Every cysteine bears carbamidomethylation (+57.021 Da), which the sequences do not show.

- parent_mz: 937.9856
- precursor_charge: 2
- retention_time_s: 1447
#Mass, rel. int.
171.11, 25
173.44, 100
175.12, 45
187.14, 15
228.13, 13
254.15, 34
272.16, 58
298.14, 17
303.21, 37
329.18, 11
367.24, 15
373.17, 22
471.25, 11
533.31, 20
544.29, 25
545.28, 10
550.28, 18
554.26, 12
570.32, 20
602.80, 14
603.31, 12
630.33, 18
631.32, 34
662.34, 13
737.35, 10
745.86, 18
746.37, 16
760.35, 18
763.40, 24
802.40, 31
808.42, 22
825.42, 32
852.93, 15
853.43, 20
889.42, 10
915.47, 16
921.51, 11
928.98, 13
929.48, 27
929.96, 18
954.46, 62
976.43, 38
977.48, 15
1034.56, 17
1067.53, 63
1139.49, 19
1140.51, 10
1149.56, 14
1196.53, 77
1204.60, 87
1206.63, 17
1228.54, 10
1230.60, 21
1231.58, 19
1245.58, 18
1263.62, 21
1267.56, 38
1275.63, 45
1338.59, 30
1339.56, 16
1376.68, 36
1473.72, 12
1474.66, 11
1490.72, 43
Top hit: GITINTAHIEYETEKR
Conf.: 99%
Not ruled out: n/a
Monoisotopic mass: 1873.9534 Da
Bonds covered: 13 of 15
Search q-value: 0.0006
Neutral mass: 1873.957 Da
Identified fragments: 171.11: b2, 175.12: y1, 228.13: int IN, 254.15: b3-H2O, 272.16: b3, 303.21: y2, 367.24: b4-H2O, 533.31: y4, 602.80: y9^2, 662.34: y5, 737.35: y12-NH3^2, 745.86: y12^2, 802.40: y13^2, 808.42: b8, 825.42: y6, 852.93: y14^2, 853.43: y14^2 iso1, 921.51: b9, 928.98: precursor-H2O^2, 929.48: precursor-NH3^2, 954.46: y7, 1067.53: y8, 1204.60: y9, 1275.63: y10, 1376.68: y11, 1473.72: y12-NH3, 1490.72: y12

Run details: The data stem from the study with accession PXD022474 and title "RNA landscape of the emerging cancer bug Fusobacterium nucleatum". Sample source (organism): Fusobacterium nucleatum subsp. nucleatum ATCC 23726. Conditions of this sample: strain: ATCC 23726. Digested with trypsin. Acquisition details: instrument Orbitrap Fusion, fragmentation HCD.